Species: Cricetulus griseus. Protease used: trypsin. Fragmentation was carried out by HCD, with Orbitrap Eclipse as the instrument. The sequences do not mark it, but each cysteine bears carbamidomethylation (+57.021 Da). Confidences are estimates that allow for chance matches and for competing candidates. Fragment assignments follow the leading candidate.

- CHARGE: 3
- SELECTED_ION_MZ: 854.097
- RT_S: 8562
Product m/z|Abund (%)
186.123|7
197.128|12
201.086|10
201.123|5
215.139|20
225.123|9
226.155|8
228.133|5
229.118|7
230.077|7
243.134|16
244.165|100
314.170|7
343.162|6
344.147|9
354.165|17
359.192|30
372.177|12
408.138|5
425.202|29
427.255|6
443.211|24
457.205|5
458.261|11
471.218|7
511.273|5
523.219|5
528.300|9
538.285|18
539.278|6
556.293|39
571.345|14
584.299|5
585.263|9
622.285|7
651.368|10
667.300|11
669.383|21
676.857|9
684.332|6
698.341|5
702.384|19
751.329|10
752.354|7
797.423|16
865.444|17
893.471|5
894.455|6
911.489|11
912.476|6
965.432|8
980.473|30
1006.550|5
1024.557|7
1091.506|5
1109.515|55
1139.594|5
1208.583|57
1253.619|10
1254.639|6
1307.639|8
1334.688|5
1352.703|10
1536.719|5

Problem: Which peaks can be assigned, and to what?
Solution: 201.086: int EA, 201.123: int LD-CO, 215.139: a2, 225.123: b2-H2O, 226.155: y2-H2O, 228.133: int NL, 229.118: int LD, 230.077: int DN, 243.134: b2, 244.165: y2, 314.170: int LEA, 343.162: int NLD, 344.147: int VED, 354.165: b3-H2O, 359.192: y3, 372.177: b3, 408.138: int EDY, 425.202: b4-H2O, 427.255: int LEAL, 443.211: b4, 457.205: int NLDN, 458.261: y4, 471.218: int QNLD, 523.219: int DYML, 528.300: a5, 538.285: b5-H2O, 556.293: b5, 571.345: y5, 651.368: b6-H2O, 669.383: b6, 702.384: y6, 865.444: y7, 893.471: b8-H2O, 894.455: b8-NH3, 911.489: b8, 980.473: y8, 1006.550: b9-H2O, 1024.557: b9, 1091.506: y9-H2O, 1109.515: y9, 1139.594: b10, 1208.583: y10, 1253.619: b11, 1307.639: y11, 1334.688: b12-H2O, 1352.703: b12, 1536.719: y13

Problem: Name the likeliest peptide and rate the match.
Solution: ELEALIQNLDNVVEDYMLVDPK [99%]

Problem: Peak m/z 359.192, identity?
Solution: The ion observed at m/z 359.192 is y3. It represents the last 3 residues (DPK), charge 1+.

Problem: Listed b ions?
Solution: b2, b3, b4, b5, b6, b8, b9, b10, b11 and b12.

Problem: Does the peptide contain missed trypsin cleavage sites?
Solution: No site was missed.